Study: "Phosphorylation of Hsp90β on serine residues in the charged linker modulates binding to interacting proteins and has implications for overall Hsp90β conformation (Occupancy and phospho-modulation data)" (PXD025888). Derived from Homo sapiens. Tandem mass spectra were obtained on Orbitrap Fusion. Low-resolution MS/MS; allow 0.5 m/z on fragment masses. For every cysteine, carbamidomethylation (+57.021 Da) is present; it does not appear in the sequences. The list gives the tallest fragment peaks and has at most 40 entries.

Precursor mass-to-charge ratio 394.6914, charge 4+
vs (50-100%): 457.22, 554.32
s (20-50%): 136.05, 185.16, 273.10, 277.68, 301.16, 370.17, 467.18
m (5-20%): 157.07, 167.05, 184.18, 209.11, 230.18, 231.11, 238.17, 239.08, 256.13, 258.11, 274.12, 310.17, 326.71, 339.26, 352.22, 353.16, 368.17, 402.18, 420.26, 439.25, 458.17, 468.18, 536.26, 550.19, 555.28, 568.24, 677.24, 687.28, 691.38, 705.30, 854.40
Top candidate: QFHATHYHPSNAR(+10), probability 99%
Modified residues: a heavy SILAC label on R13 | Formula: C63[13C]6H96N20[15N]4O19 | Theoretical neutral mass: 1574.7366 Da | Mass error: -0.1 ppm | Matched intensity: 63% | Backbone bonds with an ion: 7 of 12 | Organism: Homo sapiens | Neutral mass: 1574.736 Da
Peak assignments: {"y1": 185.16, "y2": 256.13, "y3": 370.17, "y4": 457.22, "y5": 554.32, "y5++": 277.68, "y6": 691.38, "y7": 854.40, "y2-H2O": 238.17, "y3-H2O": 352.22, "y4-H2O": 439.25, "y5-H2O": 536.26, "b2-H2O": 258.11, "b4-NH3": 467.18, "b5-NH3": 568.24, "b12-H2O++": 687.28, "imm(Y)": 136.05, "y4 iso1": 458.17, "b4-NH3 iso1": 468.18, "y5 iso1": 555.28}